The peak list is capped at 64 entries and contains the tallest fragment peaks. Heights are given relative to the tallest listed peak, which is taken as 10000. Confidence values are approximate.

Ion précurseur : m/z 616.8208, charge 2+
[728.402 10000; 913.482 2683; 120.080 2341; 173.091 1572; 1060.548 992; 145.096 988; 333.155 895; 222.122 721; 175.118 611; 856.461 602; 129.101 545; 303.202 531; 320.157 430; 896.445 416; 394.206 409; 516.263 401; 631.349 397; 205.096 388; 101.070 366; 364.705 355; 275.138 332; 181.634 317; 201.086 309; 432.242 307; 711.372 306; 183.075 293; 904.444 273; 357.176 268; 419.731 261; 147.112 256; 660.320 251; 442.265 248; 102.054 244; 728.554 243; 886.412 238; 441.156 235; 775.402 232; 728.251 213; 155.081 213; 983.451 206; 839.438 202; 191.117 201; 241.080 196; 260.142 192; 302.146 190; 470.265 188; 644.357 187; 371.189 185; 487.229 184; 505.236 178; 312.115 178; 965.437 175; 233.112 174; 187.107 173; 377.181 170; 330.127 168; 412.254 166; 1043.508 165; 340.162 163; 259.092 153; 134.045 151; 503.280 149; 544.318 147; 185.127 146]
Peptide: TAFGQPSQQLR
How sure: secure, 99%
Close rivals: nothing close
Molecular formula: C53H85N17O17
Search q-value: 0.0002
Protein match: Protein PsbN (psbN, P62113)
Taxon: Arabidopsis thaliana
Cleavage: one end was not made by the enzyme
Stretches of unproven order: T1-A2, Q8-L10
Interpreted peaks:
imm(Q) 101.070
imm(F) 120.080
a(2) 145.096
b(2)-H2O 155.081
b(2) 173.091
y(1) 175.118
internal-FG 205.096
b(3)-H2O 302.146
b(3) 320.157
internal-FGQ 333.155
y(6)²⁺ 364.705
b(4) 377.181
y(7)-H2O²⁺ 419.731
b(5)-H2O 487.229
b(5) 505.236
y(4) 544.318
y(5) 631.349
y(6)-NH3 711.372
y(6) 728.402
y(7)-NH3 839.438
y(7) 856.461
y(8) 913.482
y(9) 1060.548

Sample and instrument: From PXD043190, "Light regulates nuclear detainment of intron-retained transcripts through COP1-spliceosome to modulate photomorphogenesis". Taxonomy: Arabidopsis thaliana. The sample: genotype: DCS2 overexpression (YFP tag); treatment: immunoprecipitation bait DCS2 (YFP tag). The sample was digested using trypsin. Instrument used: Orbitrap Fusion. Fragmentation used: HCD.